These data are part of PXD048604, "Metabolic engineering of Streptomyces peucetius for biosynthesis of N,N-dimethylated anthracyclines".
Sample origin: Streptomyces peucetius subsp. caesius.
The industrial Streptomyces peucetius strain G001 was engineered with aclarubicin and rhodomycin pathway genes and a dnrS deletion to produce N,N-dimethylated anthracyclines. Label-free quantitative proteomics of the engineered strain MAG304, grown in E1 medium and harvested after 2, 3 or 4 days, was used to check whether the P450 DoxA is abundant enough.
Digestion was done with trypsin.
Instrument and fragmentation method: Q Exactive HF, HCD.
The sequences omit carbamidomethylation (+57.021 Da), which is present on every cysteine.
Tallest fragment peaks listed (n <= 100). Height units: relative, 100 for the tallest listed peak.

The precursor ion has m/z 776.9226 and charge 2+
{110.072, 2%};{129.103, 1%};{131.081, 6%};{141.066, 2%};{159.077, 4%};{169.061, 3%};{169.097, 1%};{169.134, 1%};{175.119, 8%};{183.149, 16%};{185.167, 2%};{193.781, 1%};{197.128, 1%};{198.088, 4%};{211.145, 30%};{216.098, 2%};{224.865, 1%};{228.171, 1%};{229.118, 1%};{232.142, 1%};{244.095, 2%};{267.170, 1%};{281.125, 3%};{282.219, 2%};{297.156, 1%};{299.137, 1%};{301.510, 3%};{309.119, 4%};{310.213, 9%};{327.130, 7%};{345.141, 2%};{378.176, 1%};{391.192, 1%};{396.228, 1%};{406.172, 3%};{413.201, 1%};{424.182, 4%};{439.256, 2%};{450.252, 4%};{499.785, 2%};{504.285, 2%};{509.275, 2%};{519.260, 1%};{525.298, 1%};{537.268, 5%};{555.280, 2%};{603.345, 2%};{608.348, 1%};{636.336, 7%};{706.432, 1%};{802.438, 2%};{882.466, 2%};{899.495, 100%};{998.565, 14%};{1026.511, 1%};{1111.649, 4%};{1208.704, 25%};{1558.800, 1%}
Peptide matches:
* EGGTPLVPAQVLSER (0.99)
Chemical formula: C67H113N19O23
Calculated monoisotopic mass: 1551.8257 Da
Explained intensity: 83%
Bond coverage: 10 of 14
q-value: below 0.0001
Protein: Threonine synthase (thrC, A0ABY6IEM2)
Protein's organism: Streptomyces peucetius
Residues the ladder does not order: E1-G3, A9-Q10, S13-E14
Peak labels: 899.495 y8 | 211.145 internal PL | 1208.704 y11 | 183.149 internal PL-CO | 998.565 y9 | 310.213 internal PLV | 175.119 y1 | 327.130 b4-H2O | 636.336 b7-H2O | 537.268 b6-H2O | 450.252 y8^2 | 159.077 a2 | 424.182 b5-H2O | 1111.649 y10 | 169.061 b2-H2O | 499.785 y9^2 | 345.141 b4 | 244.095 b3 | 603.345 y5 | 882.466 y8-NH3 | 504.285 y4 | 802.438 y7 | 555.280 b6 | 216.098 a3 | 297.156 internal PAQ | 169.097 internal PA | 391.192 y3 | 396.228 internal VPAQ | 169.134 internal VP-CO | 197.128 internal VP